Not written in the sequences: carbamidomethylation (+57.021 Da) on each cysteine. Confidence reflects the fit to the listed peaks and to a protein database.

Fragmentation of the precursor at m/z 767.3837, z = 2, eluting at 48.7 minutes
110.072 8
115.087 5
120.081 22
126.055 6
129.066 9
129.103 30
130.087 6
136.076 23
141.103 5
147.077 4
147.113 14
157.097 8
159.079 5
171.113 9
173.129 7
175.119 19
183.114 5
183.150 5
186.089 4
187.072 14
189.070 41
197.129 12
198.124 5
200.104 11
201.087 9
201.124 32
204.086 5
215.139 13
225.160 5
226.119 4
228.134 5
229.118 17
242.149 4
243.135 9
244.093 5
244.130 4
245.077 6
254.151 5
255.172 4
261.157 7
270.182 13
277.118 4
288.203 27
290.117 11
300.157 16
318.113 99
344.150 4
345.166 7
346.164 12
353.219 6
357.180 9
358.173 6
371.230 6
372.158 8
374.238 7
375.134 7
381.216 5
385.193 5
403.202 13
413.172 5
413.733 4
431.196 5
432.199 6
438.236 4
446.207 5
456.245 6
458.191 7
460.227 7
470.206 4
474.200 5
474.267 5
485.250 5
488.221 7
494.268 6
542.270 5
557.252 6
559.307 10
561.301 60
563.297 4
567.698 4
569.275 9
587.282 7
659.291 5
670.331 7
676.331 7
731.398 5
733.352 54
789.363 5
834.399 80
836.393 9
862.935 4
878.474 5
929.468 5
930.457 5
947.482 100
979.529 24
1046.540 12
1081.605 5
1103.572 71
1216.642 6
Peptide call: MGEIGVLTGDSGEIR
How sure: 99%
Formula: C63H108N18O24S
Monoisotopic mass: 1532.7505 Da
Explained intensity: 63%
Cleavages seen: 12 of 14
Residues the ladder does not order: M1-G2, G12-E13
Peak assignments:
129.10,internal-GV-28
157.10,internal-GV
159.08,internal-TG
171.11,internal-IG
175.12,y(1)
187.07,internal-GE
189.07,b(2)
197.13,internal-LT-18
215.14,internal-LT
243.14,internal-EI
270.18,internal-IGV
288.20,y(2)
290.12,a(3)
300.16,internal-GEI
318.11,b(3)
357.18,internal-GEIG
358.17,y(7)-18(2+)
371.23,internal-GVLT
403.20,a(4)
431.20,b(4)
460.23,a(5)
470.21,b(5)-18
474.27,y(4)
488.22,b(5)
561.30,y(5)
569.28,b(6)-18
587.28,b(6)
676.33,y(6)
733.35,y(7)
834.40,y(8)
929.47,y(9)-18
930.46,y(9)-17
947.48,y(9)
1046.54,y(10)
1103.57,y(11)
1216.64,y(12)

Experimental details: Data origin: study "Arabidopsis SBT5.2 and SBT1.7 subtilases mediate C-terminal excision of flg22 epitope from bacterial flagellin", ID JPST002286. The study sought Arabidopsis apoplastic proteases that cleave bacterial flagellin at the C-terminus of the flg22 epitope. Proteins secreted into submerged culture medium were separated by native two-dimensional electrophoresis, active gel pieces were found with a fluorescence-quenching substrate and identified by in-gel digestion proteomics. Flagellin digests made with medium from wild-type and subtilase mutant plants were compared, and the leaf apoplast proteome was compared with the submerged culture medium proteome. Experimental condition: organism: Arabidopsis thaliana; strain: Columbia; material: submerged culture medium; genotype: wild type; medium: B5 liquid medium with 1% sucrose; extract: Lys-C/trypsin digest. Protease: trypsin. Fragmentation was carried out by HCD, with Q Exactive as the instrument.